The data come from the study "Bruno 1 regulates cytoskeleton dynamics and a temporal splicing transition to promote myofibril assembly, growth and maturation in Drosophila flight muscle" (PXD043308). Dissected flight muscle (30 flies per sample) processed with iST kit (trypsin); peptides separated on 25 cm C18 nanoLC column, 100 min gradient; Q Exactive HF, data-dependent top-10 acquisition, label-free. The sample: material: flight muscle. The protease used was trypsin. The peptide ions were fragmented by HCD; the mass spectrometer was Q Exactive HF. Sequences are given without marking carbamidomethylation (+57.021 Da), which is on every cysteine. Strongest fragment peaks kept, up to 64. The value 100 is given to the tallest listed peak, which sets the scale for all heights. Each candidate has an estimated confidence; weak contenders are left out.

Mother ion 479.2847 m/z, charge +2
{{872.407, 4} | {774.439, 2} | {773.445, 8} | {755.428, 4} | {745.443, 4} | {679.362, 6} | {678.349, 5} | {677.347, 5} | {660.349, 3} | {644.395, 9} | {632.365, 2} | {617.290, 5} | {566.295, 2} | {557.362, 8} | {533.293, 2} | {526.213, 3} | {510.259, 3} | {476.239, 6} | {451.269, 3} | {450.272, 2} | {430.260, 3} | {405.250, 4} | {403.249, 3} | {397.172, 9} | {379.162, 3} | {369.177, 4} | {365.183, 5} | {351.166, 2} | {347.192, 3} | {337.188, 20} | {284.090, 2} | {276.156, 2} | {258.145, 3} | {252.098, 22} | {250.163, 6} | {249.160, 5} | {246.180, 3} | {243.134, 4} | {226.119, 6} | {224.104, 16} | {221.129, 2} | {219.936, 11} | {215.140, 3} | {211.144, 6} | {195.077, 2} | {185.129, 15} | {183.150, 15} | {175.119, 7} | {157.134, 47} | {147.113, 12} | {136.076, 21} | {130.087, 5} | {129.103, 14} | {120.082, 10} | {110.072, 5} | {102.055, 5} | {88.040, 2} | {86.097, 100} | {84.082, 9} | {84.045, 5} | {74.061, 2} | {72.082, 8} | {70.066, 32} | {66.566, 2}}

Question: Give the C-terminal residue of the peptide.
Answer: Residue: lysine (K).

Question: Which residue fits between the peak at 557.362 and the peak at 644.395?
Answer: Gap: 87.033 | Match: serine (S) | Residue mass: 87.032

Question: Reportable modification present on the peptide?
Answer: Negative.

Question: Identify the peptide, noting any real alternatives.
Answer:
- ALESPTIVK - 99%

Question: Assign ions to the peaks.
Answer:
70.066 imm P
72.082 imm V
74.061 imm T
84.045 imm E-H2O
84.082 imm K-NH3
86.097 imm L/I
102.055 imm E
129.103 y(1)-H2O
130.087 y(1)-NH3
147.113 y(1)
157.134 a(2)
185.129 b(2)
215.140 internal TI
243.134 internal LE
246.180 y(2)
557.362 y(5)
644.395 y(6)
755.428 y(7)-H2O
773.445 y(7)

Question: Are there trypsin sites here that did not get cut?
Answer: No, none.

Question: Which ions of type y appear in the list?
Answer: y1, y2, y5, y6 and y7.

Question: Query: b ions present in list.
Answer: b2.

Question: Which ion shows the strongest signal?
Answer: Ion: imm L/I. m/z: 86.097. Corresponds to the immonium ion of leucine or isoleucine.